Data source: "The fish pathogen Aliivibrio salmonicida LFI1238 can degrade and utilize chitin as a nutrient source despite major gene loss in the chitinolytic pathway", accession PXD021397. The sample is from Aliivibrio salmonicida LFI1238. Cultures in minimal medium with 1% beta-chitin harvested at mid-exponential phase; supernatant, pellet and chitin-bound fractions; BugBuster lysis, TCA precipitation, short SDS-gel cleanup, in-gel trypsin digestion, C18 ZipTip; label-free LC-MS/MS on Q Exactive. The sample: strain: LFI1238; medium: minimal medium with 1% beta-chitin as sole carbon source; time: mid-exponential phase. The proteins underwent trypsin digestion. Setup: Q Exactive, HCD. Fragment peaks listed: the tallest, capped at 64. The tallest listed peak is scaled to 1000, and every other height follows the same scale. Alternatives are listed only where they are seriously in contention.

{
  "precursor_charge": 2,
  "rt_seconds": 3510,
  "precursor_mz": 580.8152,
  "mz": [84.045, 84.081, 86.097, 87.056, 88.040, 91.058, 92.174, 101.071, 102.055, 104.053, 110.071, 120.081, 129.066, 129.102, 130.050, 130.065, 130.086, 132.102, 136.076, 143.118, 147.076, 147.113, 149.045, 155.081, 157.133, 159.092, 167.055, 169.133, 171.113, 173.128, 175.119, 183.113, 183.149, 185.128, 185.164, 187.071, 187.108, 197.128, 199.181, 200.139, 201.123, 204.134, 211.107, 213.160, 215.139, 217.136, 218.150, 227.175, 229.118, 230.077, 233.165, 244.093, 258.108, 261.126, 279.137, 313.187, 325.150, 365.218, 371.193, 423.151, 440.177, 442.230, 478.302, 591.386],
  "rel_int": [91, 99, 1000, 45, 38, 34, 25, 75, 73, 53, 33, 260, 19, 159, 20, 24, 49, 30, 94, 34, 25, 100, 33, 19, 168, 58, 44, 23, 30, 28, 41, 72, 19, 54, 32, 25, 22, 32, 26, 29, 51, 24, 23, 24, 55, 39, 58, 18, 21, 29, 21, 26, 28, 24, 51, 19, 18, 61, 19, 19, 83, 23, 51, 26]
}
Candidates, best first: {"AIQEIVDLM[Oxidation]I": "confident"}
Formula: C51H89N11O17S | Intensity explained: 45% | Bond coverage: 5 of 9 | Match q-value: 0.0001 | Protein's organism: Aliivibrio salmonicida | Measured neutral mass: 1159.616 Da | Order not shown by the fragments: A1-I2, I5-L8
Peak annotations:
84.045,imm. E-H2O
86.097,imm. L/I
88.040,imm. D
101.071,imm. Q
102.055,imm. E
104.053,imm. M
132.102,y1
157.133,a2
185.128,b2
215.139,y2-CH4SO
261.126,y2-H2O
279.137,y2
313.187,b3
371.193,internal-IQE
442.230,b4